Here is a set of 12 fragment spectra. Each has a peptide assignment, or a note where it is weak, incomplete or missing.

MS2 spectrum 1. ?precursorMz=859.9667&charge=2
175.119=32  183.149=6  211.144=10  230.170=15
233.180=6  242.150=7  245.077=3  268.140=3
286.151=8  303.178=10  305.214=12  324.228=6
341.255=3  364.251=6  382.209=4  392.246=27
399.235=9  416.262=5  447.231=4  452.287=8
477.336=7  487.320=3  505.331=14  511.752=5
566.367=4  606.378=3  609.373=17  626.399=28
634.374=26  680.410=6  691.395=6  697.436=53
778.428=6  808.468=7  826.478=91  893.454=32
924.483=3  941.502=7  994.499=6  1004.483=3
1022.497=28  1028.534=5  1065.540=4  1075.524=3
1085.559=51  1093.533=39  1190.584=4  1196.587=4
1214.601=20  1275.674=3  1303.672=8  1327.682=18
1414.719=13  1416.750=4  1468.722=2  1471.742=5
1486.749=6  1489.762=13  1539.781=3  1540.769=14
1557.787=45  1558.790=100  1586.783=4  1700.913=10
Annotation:
y1: 175.119
y2: 303.178
y3: 416.262
y5: 626.399
y6: 697.436
y7: 826.478
y8: 941.502
y9: 1028.534
y10: 1085.559
y11: 1214.601
y12: 1327.682
b1: 392.246
b2: 505.331
b3: 634.374
b4: 691.395
b5: 778.428
b6: 893.454
b7: 1022.497
b8: 1093.533
b9: 1190.584
b10: 1303.672
b11: 1416.750
y2-NH3: 286.151
y3-NH3: 399.235
y5-NH3: 609.373
y6-NH3: 680.410
y7-H2O: 808.468
y8-NH3: 924.483
y11-H2O: 1196.587
b2-H2O: 487.320
b7-H2O: 1004.483
b8-H2O: 1075.524
a1: 364.251
a2: 477.336
a3: 606.378
a7: 994.499
a8: 1065.540
a10: 1275.674
internal-PL-CO: 183.149
internal-PL: 211.144
internal-LQ: 242.150
internal-DE: 245.077
internal-PLL: 324.228
internal-PLLQ: 452.287
whole tag: 305.214
Candidate peptides:
#1 (tmtpro)-SLEGSDEAPLLQR (secure, 99%)
Observed mass: 1717.919 Da
Residues whose order the peaks leave open: none

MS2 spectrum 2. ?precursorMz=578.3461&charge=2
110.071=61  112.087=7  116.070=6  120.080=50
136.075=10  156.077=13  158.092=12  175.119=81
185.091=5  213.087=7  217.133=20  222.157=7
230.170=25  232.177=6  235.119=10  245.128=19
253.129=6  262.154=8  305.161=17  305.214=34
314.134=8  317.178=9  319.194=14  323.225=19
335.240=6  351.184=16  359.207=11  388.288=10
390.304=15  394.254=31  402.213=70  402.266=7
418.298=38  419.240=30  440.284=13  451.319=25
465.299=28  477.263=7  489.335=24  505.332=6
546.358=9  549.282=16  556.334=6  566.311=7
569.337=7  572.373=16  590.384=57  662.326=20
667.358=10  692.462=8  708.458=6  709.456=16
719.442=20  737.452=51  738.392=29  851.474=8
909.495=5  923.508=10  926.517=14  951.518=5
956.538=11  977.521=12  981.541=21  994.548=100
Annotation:
y1: 175.119
y3: 419.240
y4: 566.311
y5: 667.358
y6: 738.392
b1: 418.298
b2: 489.335
b3: 590.384
b4: 737.452
y1-NH3: 158.092
y2-NH3: 305.161
y3-NH3: 402.213
y4-NH3: 549.282
b3-H2O: 572.373
b4-H2O: 719.442
a1: 390.304
a4: 709.456
prec-H2O^2+: 569.337
internal-FP-CO: 217.133
internal-FP: 245.128
immonium R-NH3: 112.087
immonium F: 120.080
whole tag: 305.214
Candidate peptides:
#1 (tmtpro)-LATFPFR (probable, 95%)
Observed mass: 1154.678 Da
Residues whose order the peaks leave open: P5-F6

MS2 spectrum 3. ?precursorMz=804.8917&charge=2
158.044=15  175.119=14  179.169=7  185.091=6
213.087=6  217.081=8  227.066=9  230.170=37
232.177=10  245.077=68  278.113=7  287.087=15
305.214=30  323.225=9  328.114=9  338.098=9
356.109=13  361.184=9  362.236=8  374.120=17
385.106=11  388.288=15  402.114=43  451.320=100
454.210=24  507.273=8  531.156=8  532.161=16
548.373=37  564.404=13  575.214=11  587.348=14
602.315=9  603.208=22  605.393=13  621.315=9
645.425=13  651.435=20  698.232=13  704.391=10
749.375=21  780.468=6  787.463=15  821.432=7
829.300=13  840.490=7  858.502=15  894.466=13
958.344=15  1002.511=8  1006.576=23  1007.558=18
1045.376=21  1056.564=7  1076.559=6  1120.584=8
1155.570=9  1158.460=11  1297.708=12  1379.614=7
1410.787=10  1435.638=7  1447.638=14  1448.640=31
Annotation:
y1: 451.320
y2: 564.404
y3: 651.435
y6: 1006.576
y7: 1155.570
b1: 454.210
b2: 603.208
b4: 829.300
b5: 958.344
b6: 1045.376
b7: 1158.460
a2: 575.214
whole tag: 305.214
Candidate peptides:
#1 [+304.2071]-C[+45.9877]C[+45.9877]PEESLK[+304.2071] (probable, 90%)
Observed mass: 1607.769 Da

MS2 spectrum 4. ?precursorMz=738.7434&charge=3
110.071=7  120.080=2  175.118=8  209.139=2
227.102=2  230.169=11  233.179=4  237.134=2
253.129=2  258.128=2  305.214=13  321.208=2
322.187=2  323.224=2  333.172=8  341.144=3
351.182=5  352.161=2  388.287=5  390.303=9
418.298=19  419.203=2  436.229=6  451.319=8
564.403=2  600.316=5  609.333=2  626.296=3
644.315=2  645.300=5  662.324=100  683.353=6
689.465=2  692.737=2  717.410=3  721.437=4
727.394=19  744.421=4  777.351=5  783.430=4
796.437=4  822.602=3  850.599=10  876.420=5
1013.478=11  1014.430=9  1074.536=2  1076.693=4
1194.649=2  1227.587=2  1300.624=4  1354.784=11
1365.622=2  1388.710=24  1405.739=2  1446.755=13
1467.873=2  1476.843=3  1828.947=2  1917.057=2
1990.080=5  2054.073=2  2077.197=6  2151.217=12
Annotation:
y1: 451.319
y2: 600.316
b1: 418.298
b2: 850.599
b4: 1076.693
b6: 1354.784
b7: 1467.873
y3-CH4SO: 683.353
y4-CH4SO: 796.437
y8-CH4SO: 1300.624
a1: 390.303
a2: 822.602
prec-CH4SO^3+: 717.410
whole tag: 305.214
Candidate peptides:
#1 [+304.2071]-LK[+304.2071]PEYDIM[+15.9949]C[+45.9877]K[+304.2071] (probable, 90%)
Observed mass: 2213.208 Da

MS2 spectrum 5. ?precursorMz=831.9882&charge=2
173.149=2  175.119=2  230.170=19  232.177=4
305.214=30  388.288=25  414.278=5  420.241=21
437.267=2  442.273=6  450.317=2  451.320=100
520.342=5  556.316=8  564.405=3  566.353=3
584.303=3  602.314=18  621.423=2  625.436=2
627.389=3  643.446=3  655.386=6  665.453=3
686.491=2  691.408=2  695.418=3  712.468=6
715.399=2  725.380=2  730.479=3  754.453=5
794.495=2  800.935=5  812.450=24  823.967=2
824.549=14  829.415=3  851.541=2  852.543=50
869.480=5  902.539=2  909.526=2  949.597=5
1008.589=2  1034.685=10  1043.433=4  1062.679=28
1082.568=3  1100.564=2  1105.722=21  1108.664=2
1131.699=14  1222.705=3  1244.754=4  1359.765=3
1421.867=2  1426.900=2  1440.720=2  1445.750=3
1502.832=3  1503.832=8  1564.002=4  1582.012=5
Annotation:
y1: 451.320
y2: 564.405
y3: 665.453
y4: 794.495
y5: 909.526
y6: 1008.589
b1: 442.273
b2: 556.316
b3: 655.386
b4: 754.453
b5: 869.480
a1: 414.278
a3: 627.389
whole tag: 305.214
Candidate peptides:
#1 (tmtpro)-HNVVDETLK(tmtpro) (secure, 99%)
Observed mass: 1661.962 Da
Residues whose order the peaks leave open: none

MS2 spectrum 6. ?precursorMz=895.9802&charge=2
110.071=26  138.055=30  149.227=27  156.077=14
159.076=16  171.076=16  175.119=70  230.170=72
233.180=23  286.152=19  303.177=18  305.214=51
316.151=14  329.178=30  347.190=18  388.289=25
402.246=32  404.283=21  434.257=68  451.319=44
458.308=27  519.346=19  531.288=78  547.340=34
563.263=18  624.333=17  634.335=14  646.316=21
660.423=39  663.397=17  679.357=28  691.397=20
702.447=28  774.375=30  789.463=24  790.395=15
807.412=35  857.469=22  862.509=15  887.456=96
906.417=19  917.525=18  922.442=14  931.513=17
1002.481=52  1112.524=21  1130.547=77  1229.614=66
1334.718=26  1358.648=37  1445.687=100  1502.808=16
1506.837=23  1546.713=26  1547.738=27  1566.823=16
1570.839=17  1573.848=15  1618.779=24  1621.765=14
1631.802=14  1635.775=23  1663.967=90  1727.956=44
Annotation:
y1: 451.319
y8^2+: 679.357
b1: 434.257
b2: 547.340
b3: 660.423
b4: 789.463
b5: 917.525
y3-CH4SO: 663.397
a2: 519.346
whole tag: 305.214
Candidate peptides:
#1 (tmtpro)-EIIEQM(ox)EM(ox)K(tmtpro) (secure, 99%)
Observed mass: 1789.946 Da
Residues whose order the peaks leave open: M6-M8

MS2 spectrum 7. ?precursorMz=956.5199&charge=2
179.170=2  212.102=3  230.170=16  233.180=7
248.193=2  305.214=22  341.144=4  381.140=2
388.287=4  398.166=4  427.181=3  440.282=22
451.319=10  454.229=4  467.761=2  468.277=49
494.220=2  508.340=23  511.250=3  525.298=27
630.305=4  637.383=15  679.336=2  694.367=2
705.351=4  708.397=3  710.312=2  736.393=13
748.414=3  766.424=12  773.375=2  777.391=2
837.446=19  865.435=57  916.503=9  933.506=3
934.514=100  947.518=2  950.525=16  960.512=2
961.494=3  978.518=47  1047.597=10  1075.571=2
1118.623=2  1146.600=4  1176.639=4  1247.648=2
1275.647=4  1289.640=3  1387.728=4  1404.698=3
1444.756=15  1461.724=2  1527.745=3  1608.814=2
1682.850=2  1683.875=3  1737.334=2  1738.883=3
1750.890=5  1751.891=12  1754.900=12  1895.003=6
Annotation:
y1: 451.319
y2: 508.340
y3: 637.383
y4: 766.424
y6: 934.514
y6^2+: 467.761
y7: 1047.597
y8: 1176.639
y10: 1387.728
y10^2+: 694.367
y11: 1444.756
b1: 468.277
b2: 525.298
b4: 736.393
b5: 865.435
b6: 978.518
b7: 1075.571
b8: 1146.600
b9: 1275.647
b10: 1404.698
b11: 1461.724
y4-H2O: 748.414
y6-H2O: 916.503
b6-H2O: 960.512
b6-NH3: 961.494
a1: 440.282
a4: 708.397
a5: 837.446
a6: 950.525
a9: 1247.648
prec-H2O^2+: 947.518
internal-PN: 212.102
internal-PNE: 341.144
internal-GPNE: 398.166
internal-PAEE: 427.181
internal-PNEL: 454.229
whole tag: 305.214
Candidate peptides:
#1 (tmtpro)-YGPNELPAEEGK(tmtpro) (secure, 99%)
Observed mass: 1911.025 Da
Residues whose order the peaks leave open: P3-N4

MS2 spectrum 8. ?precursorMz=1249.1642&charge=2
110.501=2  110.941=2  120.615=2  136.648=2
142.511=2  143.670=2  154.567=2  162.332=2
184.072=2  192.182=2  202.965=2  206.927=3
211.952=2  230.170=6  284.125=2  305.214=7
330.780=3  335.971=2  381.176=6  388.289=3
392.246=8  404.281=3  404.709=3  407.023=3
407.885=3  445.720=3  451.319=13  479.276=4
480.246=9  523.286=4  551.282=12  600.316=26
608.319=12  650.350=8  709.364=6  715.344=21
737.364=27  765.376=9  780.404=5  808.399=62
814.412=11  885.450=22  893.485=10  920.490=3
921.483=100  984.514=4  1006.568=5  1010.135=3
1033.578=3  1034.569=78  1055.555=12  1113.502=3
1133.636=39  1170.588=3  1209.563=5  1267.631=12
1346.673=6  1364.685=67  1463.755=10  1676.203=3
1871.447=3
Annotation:
y1: 451.319
y2: 600.316
y3: 715.344
y4: 814.412
y5: 885.450
y6: 984.514
y7: 1055.555
y8: 1170.588
y9: 1267.631
y10: 1364.685
y11: 1463.755
b1: 392.246
b2: 479.276
b3: 608.319
b4: 737.364
b5: 808.399
b6: 921.483
b7: 1034.569
b8: 1133.636
y10-H2O: 1346.673
y12-NH3^2+: 780.404
a4: 709.364
a6: 893.485
a7: 1006.568
internal-PDA: 284.125
internal-PPDA: 381.176
internal-PPDAV: 480.246
internal-PPDAVA: 551.282
whole tag: 305.214
Candidate peptides:
#1 [+304.2071]-SSEEALIVPPDAVAVDC[+45.9877]K[+304.2071] (probable, 90%)
Observed mass: 2496.314 Da

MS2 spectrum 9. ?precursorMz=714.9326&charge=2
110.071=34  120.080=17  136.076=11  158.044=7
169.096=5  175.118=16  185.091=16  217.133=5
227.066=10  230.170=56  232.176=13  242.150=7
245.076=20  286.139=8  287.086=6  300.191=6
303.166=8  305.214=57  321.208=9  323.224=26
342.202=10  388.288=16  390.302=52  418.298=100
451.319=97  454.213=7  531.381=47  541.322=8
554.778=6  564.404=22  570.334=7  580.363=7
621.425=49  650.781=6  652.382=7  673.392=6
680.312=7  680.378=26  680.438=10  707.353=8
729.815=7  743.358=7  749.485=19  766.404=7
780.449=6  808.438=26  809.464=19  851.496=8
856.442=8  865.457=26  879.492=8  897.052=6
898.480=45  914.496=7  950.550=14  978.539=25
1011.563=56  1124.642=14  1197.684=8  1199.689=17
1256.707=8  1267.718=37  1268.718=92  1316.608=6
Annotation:
y1: 451.319
y2: 564.404
y3: 621.425
y4: 749.485
y5: 898.480
y6: 1011.563
b1: 418.298
b2: 531.381
b3: 680.378
b4: 808.438
b5: 865.457
b6: 978.539
a1: 390.302
a3: 652.382
a6: 950.550
whole tag: 305.214
Candidate peptides:
#1 [+304.2071]-ILC[+45.9877]QGLK[+304.2071] (favoured, 80%)
#2 [+304.2071]-IIC[+45.9877]QGIK[+304.2071] (outside chance, 5%)
The sequence fits with Ile and with Leu.
Observed mass: 1427.851 Da

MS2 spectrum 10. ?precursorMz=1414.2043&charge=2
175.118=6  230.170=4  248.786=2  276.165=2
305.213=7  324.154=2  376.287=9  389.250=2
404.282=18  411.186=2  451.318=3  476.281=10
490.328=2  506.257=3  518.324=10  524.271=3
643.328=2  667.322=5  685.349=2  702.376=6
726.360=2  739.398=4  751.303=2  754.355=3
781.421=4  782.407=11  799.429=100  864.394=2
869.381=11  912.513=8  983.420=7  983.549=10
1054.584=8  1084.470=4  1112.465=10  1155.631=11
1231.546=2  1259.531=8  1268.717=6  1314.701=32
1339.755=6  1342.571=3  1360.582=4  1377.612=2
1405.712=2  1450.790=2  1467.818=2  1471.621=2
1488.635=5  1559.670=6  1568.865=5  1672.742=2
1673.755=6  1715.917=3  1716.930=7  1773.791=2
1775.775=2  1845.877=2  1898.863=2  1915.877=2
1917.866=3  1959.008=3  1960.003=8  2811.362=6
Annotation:
y1: 175.118
y2: 276.165
y3: 389.250
y4: 476.281
y6: 702.376
y7: 799.429
y8: 912.513
y9: 983.549
y10: 1054.584
y11: 1155.631
y12: 1268.717
y13: 1339.755
y14: 1467.818
y15: 1568.865
y16: 1715.917
y18: 1959.008
b1: 404.282
b2: 518.324
b3: 667.322
b4: 754.355
b5: 869.381
b6: 983.420
b7: 1112.465
b8: 1259.531
b9: 1360.582
b10: 1488.635
b11: 1559.670
b13: 1773.791
b15: 1915.877
y6-NH3: 685.349
y7-H2O: 781.421
y7-NH3: 782.407
y14-NH3: 1450.790
b9-H2O: 1342.571
b10-NH3: 1471.621
b15-NH3: 1898.863
a1: 376.287
a2: 490.328
a4: 726.360
a7: 1084.470
internal-PPE: 324.154
internal-PPES: 411.186
internal-PPESL: 524.271
whole tag: 305.213
Candidate peptides:
#1 [+304.2071]-VNC[+45.9877]SDNEFTQALTAAIPPESLTR (probable, 90%)
Observed mass: 2826.394 Da

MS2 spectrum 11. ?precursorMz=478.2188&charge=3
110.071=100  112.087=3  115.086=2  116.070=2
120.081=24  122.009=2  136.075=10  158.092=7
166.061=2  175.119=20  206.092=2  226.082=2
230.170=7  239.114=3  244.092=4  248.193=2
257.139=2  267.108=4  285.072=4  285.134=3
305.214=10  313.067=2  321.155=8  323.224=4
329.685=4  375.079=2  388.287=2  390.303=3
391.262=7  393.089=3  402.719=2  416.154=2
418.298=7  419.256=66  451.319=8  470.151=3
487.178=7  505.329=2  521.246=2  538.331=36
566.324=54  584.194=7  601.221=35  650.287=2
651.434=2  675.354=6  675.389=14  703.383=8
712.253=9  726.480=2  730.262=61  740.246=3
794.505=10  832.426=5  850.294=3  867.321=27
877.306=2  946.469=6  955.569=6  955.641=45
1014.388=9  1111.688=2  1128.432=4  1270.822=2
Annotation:
y1: 175.119
y3: 487.178
y3^2+: 244.092
y4: 601.221
y5: 730.262
y6: 867.321
y7: 1014.388
b1: 419.256
b2: 566.324
b3: 703.383
b4: 832.426
b5: 946.469
y1-NH3: 158.092
y2-NH3: 321.155
y3-NH3: 470.151
y4-NH3: 584.194
y5-H2O: 712.253
y6-NH3: 850.294
a1: 391.262
a2: 538.331
a3: 675.389
internal-HE-CO: 239.114
internal-FH-CO: 257.139
internal-HE: 267.108
internal-C[+45.9877]Y-CO: 285.072
internal-FH: 285.134
internal-C[+45.9877]Y: 313.067
internal-ENC[+45.9877]-H2O: 375.079
internal-ENC[+45.9877]: 393.089
immonium H: 110.071
immonium R-NH3: 112.087
immonium F: 120.081
immonium Y: 136.075
whole tag: 305.214
Candidate peptides:
#1 [+304.2071]-NFHENC[+45.9877]YR (probable, 90%)
Observed mass: 1431.635 Da

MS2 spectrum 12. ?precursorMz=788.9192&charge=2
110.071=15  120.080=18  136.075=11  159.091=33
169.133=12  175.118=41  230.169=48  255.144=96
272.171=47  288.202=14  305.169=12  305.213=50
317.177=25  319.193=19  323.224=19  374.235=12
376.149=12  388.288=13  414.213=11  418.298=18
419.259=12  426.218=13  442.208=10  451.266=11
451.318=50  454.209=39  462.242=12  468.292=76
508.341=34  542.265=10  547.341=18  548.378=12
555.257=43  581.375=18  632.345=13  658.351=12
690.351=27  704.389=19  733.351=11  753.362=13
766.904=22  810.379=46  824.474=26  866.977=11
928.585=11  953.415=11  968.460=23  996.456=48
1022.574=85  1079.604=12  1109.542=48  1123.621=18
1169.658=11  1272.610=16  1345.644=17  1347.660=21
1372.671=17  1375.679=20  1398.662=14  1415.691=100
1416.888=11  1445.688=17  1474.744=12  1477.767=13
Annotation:
y1: 175.118
y2: 272.171
y4: 468.292
y5: 581.375
y7: 824.474
y9: 1022.574
y10: 1123.621
b1: 454.209
b2: 555.257
b4: 753.362
b5: 810.379
b6: 996.456
b7: 1109.542
y2-NH3: 255.144
y4-NH3: 451.266
a1: 426.218
a6: 968.460
internal-PTGW: 442.208
immonium W: 159.091
whole tag: 305.213
Candidate peptides:
#1 [+304.2071]-C[+45.9877]TPTGWIPVPR (probable, 90%)
Observed mass: 1575.824 Da

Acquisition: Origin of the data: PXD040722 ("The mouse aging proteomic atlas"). In terms of species, the sample is from Mus musculus. Digestion: trypsin. Spectra from Orbitrap Fusion Lumos.